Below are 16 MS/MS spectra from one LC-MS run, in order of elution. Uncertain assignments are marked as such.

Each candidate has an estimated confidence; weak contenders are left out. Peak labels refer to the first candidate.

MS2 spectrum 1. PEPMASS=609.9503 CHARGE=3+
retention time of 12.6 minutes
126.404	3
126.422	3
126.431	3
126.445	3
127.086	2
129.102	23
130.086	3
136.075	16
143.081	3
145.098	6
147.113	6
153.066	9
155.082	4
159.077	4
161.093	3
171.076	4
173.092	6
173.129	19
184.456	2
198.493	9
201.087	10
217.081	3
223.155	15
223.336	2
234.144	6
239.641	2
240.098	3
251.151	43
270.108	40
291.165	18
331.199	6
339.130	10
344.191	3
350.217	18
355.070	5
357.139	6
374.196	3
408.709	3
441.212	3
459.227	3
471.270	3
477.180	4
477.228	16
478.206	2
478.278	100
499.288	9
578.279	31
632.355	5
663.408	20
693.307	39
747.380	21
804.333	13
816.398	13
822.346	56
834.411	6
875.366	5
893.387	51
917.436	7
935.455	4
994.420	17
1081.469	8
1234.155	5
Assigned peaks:
127.086  int. PG-28
129.102  y1-18
130.086  y1-17
145.098  int. TA-28
147.113  y1
155.082  int. PG
159.077  int. TG
173.092  int. TA
201.087  int. AE
217.081  int. DT
223.155  a2
234.144  y2
239.641  b4^2+
251.151  b2
270.108  int. PGD
291.165  y3
350.217  b3
357.139  int. PGDS
374.196  b7^2+
408.709  b8-18^2+
459.227  y5-18
477.228  y5
478.278  b4
578.279  y6
632.355  b6
693.307  y7
747.380  b7
804.333  y8-18
816.398  b8-18
822.346  y8
834.411  b8
875.366  y9-18
893.387  y9
917.436  b9-18
935.455  b9
994.420  y10
1081.469  y11
Putative peptide: HLVQPGDSTAEDTGEGSK (confidence 99%)
Cleavages seen: 14 of 17 | Observed mass: 1826.829 Da

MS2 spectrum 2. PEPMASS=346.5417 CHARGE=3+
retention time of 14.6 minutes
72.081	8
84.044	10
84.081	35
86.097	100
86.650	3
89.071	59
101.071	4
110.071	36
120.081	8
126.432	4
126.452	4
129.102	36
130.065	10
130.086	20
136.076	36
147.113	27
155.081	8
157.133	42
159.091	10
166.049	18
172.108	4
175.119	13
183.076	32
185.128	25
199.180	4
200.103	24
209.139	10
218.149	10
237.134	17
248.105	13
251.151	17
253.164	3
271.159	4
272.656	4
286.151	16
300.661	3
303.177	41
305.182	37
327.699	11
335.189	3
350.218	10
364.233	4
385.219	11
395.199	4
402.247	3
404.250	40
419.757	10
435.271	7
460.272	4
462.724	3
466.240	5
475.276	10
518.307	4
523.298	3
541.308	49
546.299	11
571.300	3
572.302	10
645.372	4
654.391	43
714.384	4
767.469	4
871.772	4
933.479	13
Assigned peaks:
72.081  imm. V
84.044  imm. Q-17
84.081  imm. K-17
86.097  imm. L/I
101.071  imm. Q
110.071  imm. H
129.102  y1-18
130.086  y1-17
147.113  y1
157.133  int. AL-28
172.108  a2
183.076  b2-17
185.128  int. AL
200.103  b2
209.139  int. HV-28
218.149  y2
237.134  int. HV
251.151  int. LH
271.159  y5^2+
305.182  y3
327.699  y6^2+
350.218  int. LHV
364.233  int. LLH
395.199  int. HVSA
404.250  y4
419.757  y8^2+
435.271  int. ALLH
475.276  y9-17^2+
523.298  y5-18
541.308  y5
654.391  y6
767.469  y7
Putative peptide: AQALLHVSAK (confidence 99%)
Cleavages seen: 8 of 9 | Observed mass: 1036.603 Da

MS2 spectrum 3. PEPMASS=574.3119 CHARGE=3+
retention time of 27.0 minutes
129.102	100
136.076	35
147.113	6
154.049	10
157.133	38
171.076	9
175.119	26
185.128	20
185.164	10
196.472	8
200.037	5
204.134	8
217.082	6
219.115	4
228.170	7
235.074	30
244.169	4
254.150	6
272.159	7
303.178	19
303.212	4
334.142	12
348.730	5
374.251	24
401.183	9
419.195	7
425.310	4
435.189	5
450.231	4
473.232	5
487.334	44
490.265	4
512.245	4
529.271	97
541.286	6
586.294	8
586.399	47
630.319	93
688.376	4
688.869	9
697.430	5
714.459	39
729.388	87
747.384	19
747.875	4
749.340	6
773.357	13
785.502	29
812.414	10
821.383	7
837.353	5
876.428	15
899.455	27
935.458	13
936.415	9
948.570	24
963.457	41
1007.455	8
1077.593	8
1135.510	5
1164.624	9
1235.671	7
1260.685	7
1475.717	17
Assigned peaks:
136.076  imm. Y
175.119  y1
228.170  b2
244.169  y4^2+
303.212  y2
374.251  y3
487.334  y4
541.286  y14^3+
586.399  y5
697.430  y6-17
714.459  y6
747.384  y13^2+
773.357  b7
785.502  y7
936.415  b8
948.570  y8
1007.455  b9
1077.593  y9
1135.510  b10
1164.624  y10
1235.671  y11
1475.717  y13-18
Putative peptide: VKEEASEYAQVLAKR (confidence 99%)
Cleavages seen: 13 of 14 | Observed mass: 1719.914 Da
Probable second peptide in the scan: ALSM(ox)VTPEQR, charge 2, m/z 574.29; its peaks: b2 185.128, b3 272.159, y2 303.178, b4 419.195, y4 529.271, y5 630.319, y6 729.388, y8 963.457

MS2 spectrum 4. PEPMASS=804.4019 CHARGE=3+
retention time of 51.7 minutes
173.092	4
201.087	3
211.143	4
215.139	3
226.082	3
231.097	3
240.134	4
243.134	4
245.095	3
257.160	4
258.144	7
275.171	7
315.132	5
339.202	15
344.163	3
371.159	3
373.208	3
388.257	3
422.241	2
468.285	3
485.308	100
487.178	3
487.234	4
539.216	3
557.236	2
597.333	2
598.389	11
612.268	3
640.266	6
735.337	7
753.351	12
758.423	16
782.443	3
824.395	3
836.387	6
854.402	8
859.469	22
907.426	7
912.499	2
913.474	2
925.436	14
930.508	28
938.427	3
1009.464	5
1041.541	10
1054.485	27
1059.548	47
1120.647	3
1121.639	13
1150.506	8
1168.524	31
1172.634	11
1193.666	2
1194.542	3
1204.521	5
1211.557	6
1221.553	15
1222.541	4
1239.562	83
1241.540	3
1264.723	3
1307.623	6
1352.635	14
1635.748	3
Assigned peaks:
173.092  int. TA
201.087  int. AE
211.143  int. IP
215.139  int. TI
231.097  b2
243.134  int. IE
257.160  y2-18
258.144  y2-17
275.171  y2
315.132  int. AEN
339.202  int. PLQ
388.257  y3
468.285  y4-17
485.308  y4
539.216  b5
598.389  y5
640.266  b6
735.337  b7-18
753.351  b7
758.423  y6
836.387  b8-18
854.402  b8
859.469  y7
907.426  b9-18
912.499  y8-18
913.474  y8-17
925.436  b9
930.508  y8
1041.541  y9-18
1054.485  b10
1059.548  y9
1150.506  b11-18
1168.524  b11
1172.634  y10
1211.557  a12
1221.553  b12-18
1222.541  b12-17
1239.562  b12
1352.635  b13
1635.748  b16-18
Putative peptide: TENGHTITAENAIEATC(cam)IPLQK (confidence 99%)
Cleavages seen: 17 of 21 | Observed mass: 2410.184 Da

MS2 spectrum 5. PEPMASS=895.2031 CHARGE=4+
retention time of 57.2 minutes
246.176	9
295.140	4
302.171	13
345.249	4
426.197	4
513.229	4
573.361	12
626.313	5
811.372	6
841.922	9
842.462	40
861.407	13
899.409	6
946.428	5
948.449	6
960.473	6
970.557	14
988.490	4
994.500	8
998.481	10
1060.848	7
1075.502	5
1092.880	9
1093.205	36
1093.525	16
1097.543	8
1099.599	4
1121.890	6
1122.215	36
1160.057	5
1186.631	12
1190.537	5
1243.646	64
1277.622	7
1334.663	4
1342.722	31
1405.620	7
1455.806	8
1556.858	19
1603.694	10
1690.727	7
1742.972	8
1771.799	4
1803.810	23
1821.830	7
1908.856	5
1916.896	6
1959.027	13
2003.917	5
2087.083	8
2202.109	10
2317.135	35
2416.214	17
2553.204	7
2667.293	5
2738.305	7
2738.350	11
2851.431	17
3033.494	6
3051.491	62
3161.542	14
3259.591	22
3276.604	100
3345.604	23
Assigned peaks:
302.171  b3
345.249  y3
426.197  int. PQAE
573.361  y5
842.462  y8
970.557  y9
1092.880  y31^3+
1099.599  y10
1121.890  y32^3+
1186.631  y11
1243.646  y12
1342.722  y13
1455.806  y14
1556.858  y15
1959.027  y19
2003.917  b19-18
2087.083  y20
2202.109  y21
2317.135  y22
2416.214  y23
2667.293  y25
2738.350  y26
2851.431  y27
3033.494  y29-18
3051.491  y29
3161.542  y30-18
3259.591  y31-17
3276.604  y31
Putative peptide: TLSPQAELANHVDDQSESVTLVGSEKPGDVEVVK (confidence 99%)
Cleavages seen: 21 of 33 | Observed mass: 3576.783 Da

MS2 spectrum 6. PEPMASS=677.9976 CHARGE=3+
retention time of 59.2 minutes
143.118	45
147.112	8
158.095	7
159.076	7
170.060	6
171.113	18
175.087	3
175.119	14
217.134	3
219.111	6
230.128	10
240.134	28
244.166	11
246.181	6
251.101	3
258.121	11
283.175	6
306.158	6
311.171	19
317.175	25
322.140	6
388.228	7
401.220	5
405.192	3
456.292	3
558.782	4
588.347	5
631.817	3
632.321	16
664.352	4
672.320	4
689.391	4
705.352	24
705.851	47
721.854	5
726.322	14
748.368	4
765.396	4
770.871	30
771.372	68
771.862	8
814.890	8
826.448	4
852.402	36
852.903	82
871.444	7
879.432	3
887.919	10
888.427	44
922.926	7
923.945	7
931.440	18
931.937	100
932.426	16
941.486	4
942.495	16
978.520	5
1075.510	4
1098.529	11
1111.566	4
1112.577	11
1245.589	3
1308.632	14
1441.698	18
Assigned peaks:
147.112  y1
230.128  a2
246.181  y2
258.121  b2
405.192  b3
672.320  p-17^3+
689.391  y6
826.448  y7
879.432  y15-17^2+
887.919  y15^2+
1441.698  y13
Putative peptide: WAFWGADEDKHWGTVVK (confidence 90%)
Cleavages seen: 7 of 16 | Observed mass: 2030.971 Da

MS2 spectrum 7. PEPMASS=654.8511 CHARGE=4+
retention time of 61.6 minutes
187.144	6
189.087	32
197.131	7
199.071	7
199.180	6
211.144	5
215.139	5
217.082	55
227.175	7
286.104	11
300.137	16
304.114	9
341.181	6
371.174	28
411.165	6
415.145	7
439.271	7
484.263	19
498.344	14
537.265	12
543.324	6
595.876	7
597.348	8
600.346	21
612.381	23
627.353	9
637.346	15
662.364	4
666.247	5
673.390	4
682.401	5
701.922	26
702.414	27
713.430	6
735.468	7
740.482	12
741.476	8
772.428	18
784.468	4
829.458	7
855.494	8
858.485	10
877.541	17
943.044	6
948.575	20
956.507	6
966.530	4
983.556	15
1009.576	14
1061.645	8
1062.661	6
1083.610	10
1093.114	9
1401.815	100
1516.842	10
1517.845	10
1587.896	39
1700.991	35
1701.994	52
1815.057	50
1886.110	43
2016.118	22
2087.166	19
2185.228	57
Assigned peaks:
189.087  a2
199.071  b2-18
199.180  int. LL-28
211.144  int. PL
217.082  b2
227.175  int. LL
286.104  b3-18
300.137  int. PAM
304.114  b3
341.181  int. PDK
371.174  int. PAMA
415.145  b4-18
439.271  y7^2+
498.344  y4
612.381  y5
662.364  int. PDKLAH
740.482  y6
877.541  y7
943.044  y17^2+
948.575  y8
1061.645  y9
1083.610  y20-18^2+
1401.815  y12
1516.842  y13
1517.845  y13 iso1
1587.896  y14
1700.991  y15
1701.994  y15 iso1
2016.118  y18
2087.166  y19
Putative peptide: TDSEPAMALLADPDKLAHKNPLIR (confidence 99%)
Cleavages seen: 15 of 23 | Observed mass: 2615.375 Da

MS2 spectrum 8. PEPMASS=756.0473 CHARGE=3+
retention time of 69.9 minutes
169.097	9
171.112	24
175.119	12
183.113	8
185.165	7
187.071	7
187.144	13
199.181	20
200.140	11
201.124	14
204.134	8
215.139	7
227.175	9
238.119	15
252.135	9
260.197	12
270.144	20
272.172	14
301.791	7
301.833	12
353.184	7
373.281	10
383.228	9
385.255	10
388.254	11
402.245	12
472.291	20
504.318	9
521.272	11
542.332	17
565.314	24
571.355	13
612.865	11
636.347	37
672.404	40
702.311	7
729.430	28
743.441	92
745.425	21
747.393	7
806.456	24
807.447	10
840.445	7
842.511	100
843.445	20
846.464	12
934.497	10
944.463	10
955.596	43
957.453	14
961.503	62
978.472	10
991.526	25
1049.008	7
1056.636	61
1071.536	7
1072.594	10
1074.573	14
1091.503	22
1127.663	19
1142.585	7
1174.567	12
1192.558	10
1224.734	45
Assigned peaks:
171.112  b2
200.140  a3
204.134  y2
388.254  y4
729.430  y7
1072.594  y10
Putative peptide: AVGEC(cam)KPGM(ox)TFTIEPMIALGK (confidence 80%); AVGEC(cam)KPGMTFTIEPM(ox)IALGK (confidence 5%); something unlisted (confidence 15%)
The site of the modification is ambiguous.
Observed mass: 2265.120 Da

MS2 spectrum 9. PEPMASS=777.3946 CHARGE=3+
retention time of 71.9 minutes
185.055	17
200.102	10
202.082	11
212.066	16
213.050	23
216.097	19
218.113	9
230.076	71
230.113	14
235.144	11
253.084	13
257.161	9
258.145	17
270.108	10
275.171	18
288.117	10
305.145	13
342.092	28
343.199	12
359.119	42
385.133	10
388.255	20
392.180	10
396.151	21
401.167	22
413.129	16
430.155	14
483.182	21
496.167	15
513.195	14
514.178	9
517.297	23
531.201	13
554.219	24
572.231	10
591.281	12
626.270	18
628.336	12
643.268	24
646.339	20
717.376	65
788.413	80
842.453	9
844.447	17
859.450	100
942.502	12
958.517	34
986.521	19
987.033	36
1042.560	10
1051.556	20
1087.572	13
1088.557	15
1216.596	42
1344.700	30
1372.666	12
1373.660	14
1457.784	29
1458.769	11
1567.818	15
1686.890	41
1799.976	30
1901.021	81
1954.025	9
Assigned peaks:
202.082  a2
212.066  b2-18
213.050  b2-17
230.076  b2
230.113  int. TQ
257.161  y2-18
258.145  y2-17
275.171  y2
342.092  b3-17
343.199  int. ITQ
359.119  b3
388.255  y3
401.167  int. AAEE
413.129  b4-17
430.155  b4
513.195  b5-18
514.178  b5-17
517.297  y4
531.201  b5
626.270  b6-18
628.336  y5-18
646.339  y5
717.376  y6
788.413  y7
859.450  y8
942.502  y17-17^2+
958.517  y9
1087.572  y10
1216.596  y11
1344.700  y12
1372.666  b12
1373.660  b12 iso1
1457.784  y13
1567.818  y14-18
1686.890  y15
1799.976  y16
1901.021  y17
Putative peptide: DNEATITQLKEEVAAAEELQK (confidence 99%)
Cleavages seen: 17 of 20 | Observed mass: 2329.162 Da

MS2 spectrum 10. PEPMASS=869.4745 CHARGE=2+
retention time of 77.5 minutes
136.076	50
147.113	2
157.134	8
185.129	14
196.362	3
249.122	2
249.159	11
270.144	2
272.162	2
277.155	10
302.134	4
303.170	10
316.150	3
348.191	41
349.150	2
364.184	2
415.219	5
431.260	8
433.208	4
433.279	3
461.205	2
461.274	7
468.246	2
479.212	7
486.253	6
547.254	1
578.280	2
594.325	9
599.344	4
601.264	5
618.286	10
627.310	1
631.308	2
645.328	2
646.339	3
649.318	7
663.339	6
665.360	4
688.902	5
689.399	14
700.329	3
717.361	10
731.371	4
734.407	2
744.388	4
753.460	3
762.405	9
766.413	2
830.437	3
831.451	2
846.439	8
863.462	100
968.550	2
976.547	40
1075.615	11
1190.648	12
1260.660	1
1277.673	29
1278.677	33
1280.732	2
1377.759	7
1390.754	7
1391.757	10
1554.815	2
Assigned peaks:
136.076  imm. Y
147.113  y1
157.134  a2
185.129  b2
249.159  int. LY-28
270.144  int. PTA
277.155  int. LY
302.134  int. SDV
316.150  int. LSD
348.191  b3
349.150  int. AYN
364.184  int. YLS
415.219  int. LSDV
431.260  y4
433.208  int. PTAY
433.279  a4
461.274  b4
479.212  int. YLSD
547.254  int. PTAYN
594.325  y5
618.286  int. PTAYNA
645.328  b6-18
663.339  b6
665.360  y6
734.407  a7
744.388  b7-18
762.405  b7
766.413  y7
846.439  y8-17
863.462  y8
976.547  y9
1075.615  y10
1190.648  y11
1260.660  y12-17
1277.673  y12
1278.677  y12 iso1
1390.754  y13
1391.757  y13 iso1
Putative peptide: ALYLSDVLPTAYNAVK (confidence 99%)
Cleavages seen: 12 of 15 | Observed mass: 1736.934 Da

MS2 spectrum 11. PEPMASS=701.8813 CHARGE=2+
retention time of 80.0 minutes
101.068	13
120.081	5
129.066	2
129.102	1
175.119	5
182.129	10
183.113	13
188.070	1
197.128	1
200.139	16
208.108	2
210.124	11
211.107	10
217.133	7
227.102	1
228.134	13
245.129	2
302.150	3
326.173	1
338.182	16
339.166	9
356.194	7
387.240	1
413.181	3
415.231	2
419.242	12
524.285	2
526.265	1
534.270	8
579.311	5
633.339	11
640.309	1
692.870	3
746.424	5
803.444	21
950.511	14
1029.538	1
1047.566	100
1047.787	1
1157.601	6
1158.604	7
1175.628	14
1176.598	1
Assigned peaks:
120.081  imm. F
175.119  y1
200.139  a2
210.124  b2-18
211.107  b2-17
217.133  int. PF-28
228.134  b2
245.129  int. PF
302.150  int. PFG
338.182  b3-18
339.166  b3-17
356.194  b3
415.231  int. PFGL
419.242  y3
524.285  y9^2+
534.270  y4
579.311  y10-18^2+
633.339  y5
640.309  b6-17
692.870  p-18^2+
746.424  y6
803.444  y7
950.511  y8
1047.566  y9
1157.601  y10-18
1158.604  y10-17
1175.628  y10
Putative peptide: QVQPFGLVDMLR (confidence 99%)
Cleavages seen: 9 of 11 | Observed mass: 1401.748 Da

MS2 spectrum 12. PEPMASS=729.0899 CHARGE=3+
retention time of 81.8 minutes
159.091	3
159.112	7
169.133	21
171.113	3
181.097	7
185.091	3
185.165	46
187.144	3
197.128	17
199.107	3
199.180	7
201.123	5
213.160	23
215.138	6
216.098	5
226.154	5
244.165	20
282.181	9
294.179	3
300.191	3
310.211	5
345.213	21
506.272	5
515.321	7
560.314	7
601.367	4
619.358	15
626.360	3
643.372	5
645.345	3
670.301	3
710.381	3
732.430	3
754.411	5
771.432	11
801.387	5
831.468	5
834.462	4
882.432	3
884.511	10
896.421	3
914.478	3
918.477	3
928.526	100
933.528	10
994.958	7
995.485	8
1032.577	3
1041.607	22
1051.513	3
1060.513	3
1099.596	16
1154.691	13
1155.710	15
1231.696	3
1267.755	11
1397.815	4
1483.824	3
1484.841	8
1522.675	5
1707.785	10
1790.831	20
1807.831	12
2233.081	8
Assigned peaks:
185.091  int. PS
185.165  a2
201.123  int. VT
213.160  b2
282.181  b3-18
300.191  b3
506.272  int. PSIAH
560.314  y4
619.358  int. PSIAHL
771.432  b8-18
831.468  y7
834.462  y15-18^2+
918.477  b9
928.526  y8
1041.607  y9
1154.691  y10
Putative peptide: LVSVTTTSEILLPSIAHLYK (confidence 99%)
Cleavages seen: 8 of 19 | Observed mass: 2184.248 Da

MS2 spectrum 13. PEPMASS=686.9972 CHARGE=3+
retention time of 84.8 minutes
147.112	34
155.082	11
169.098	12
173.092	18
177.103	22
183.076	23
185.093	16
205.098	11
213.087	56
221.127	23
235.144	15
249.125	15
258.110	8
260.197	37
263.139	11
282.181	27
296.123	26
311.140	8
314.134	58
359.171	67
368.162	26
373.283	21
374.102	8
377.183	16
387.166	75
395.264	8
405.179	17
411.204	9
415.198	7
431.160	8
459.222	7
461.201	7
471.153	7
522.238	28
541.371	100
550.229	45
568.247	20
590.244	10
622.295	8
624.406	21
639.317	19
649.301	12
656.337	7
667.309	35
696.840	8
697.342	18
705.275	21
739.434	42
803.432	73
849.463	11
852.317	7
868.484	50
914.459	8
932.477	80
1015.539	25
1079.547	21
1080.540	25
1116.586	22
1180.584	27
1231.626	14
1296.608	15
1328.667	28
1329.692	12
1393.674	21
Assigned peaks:
147.112  y1
169.098  int. PA
173.092  a2
177.103  int. GF-28
183.076  b2-18
185.093  int. PD-28
205.098  int. GF
213.087  int. PD
221.127  int. TF-28
235.144  int. YV-28
249.125  int. TF
258.110  b3
260.197  y2
263.139  int. YV
282.181  int. PAL
296.123  int. PDT-18
311.140  int. FY
314.134  int. PDT
368.162  int. GFY
373.283  y3
377.183  a4
387.166  b4-18
395.264  int. PALL
405.179  b4
431.160  int. DM(ox)PA
461.201  int. PDTF
541.371  y5
550.229  b5-18
568.247  b5
590.244  int. PDTFE
624.406  y6-64
639.317  y11-18^2+
649.301  b6-18
667.309  b6
696.840  y12^2+
705.275  int. PDTFED
739.434  y7-64
803.432  y7
868.484  y8-64
914.459  y8-18
932.477  y8
1079.547  y9
1180.584  y10
1231.626  y11-64
1328.667  y12-64
Putative peptide: EAGFYVPDTFEDM(ox)PALLK (confidence 99%)
Cleavages seen: 12 of 17 | Observed mass: 2057.970 Da

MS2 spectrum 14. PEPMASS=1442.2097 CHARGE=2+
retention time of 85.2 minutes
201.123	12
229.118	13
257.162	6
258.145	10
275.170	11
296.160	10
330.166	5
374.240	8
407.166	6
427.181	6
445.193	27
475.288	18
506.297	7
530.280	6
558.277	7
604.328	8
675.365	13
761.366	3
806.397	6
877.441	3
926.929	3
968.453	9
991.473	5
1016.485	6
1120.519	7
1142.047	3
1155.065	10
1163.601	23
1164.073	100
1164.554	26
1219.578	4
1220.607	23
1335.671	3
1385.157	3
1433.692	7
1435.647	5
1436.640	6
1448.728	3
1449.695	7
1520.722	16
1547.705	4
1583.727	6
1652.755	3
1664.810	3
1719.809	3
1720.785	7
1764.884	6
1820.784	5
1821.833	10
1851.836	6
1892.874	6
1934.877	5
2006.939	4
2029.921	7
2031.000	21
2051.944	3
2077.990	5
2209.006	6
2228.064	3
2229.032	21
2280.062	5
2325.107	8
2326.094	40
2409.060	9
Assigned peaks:
201.123  a2
229.118  b2
257.162  y2-18
258.145  y2-17
275.170  y2
296.160  int. PPT
330.166  b3
374.240  y3
427.181  b4-18
445.193  b4
475.288  y4
506.297  int. PPTPI
530.280  a5
558.277  b5
604.328  y5
675.365  y6
806.397  y7
877.441  y8
991.473  y9
1120.519  y10
1155.065  y21-17^2+
1219.578  y11
1433.692  p-17^2+
1435.647  y13
1436.640  y13 iso1
1448.728  b13
1664.810  b15
1719.809  y15
2006.939  b18
2031.000  y18
2077.990  b19
2209.006  b20
2280.062  b21
2326.094  y21
Putative peptide: DITDLPPTPITHFSEVENAMAETVQK (confidence 99%)
Cleavages seen: 17 of 25 | Observed mass: 2882.405 Da

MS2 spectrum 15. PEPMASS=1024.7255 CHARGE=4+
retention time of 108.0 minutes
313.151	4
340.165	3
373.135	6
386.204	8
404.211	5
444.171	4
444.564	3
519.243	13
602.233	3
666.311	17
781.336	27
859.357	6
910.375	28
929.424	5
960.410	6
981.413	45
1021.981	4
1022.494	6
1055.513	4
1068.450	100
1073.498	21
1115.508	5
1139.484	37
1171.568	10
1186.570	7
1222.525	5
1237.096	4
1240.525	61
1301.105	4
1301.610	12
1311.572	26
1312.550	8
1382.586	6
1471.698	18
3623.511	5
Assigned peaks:
373.135  int. EEN
386.204  y3-18
404.211  y3
444.171  int. EAQD
519.243  y4
602.233  b5
666.311  y5
781.336  y6
859.357  b7
910.375  y7
960.410  b8
981.413  y8
1021.981  b18^2+
1068.450  y9
1073.498  b9
1139.484  y10
1171.568  b20^2+
1186.570  b10
1222.525  y11-18
1240.525  y11
1301.610  b11
1311.572  y12
1382.586  y13
1471.698  b13
Putative peptide: IDEEDKETILDAVKEAQDWLEENAATASAEDFDEQK (confidence 99%)
Cleavages seen: 20 of 35 | Observed mass: 4094.873 Da

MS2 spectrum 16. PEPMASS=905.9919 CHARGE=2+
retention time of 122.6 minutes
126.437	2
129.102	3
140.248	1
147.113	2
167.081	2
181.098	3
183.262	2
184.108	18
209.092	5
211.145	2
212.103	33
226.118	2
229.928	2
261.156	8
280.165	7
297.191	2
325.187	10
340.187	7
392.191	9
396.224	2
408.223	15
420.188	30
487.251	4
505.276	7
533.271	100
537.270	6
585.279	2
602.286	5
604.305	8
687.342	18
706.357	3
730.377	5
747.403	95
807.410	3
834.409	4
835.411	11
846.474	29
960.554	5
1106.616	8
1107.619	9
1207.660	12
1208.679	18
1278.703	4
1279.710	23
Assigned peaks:
129.102  y1-18
147.113  y1
181.098  a2
184.108  int. PN-28
209.092  b2
211.145  int. PL
212.103  int. PN
261.156  y2
325.187  int. PNL
340.187  int. PLE
392.191  a4
396.224  int. PNLA
408.223  y3
420.188  b4
505.276  a5
533.271  b5
537.270  y4
604.305  b6
687.342  b7-18
730.377  y6-17
747.403  y6
834.409  b8-18
835.411  b8-17
846.474  y7
1106.616  y9
1107.619  y9 iso1
1207.660  y10
1278.703  y11
Putative peptide: (pyro)-QPPNLATFIVPLEFNK (confidence 99%)
Cleavages seen: 11 of 15 | Observed mass: 1809.969 Da

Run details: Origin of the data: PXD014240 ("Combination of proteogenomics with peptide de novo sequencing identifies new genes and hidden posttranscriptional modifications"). The material is from Sordaria macrospora. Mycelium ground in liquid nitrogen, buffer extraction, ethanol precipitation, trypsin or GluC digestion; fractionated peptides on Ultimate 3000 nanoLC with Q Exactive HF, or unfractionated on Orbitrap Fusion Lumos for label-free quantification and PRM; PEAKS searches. Sample details: strain: R19027 (wild type); genotype: wild type; genome: PRJNA391581; material: mycelium; time: 7 days; medium: BMM liquid medium; method: trypsin digestion, pH 8. Protein digestion was performed with trypsin.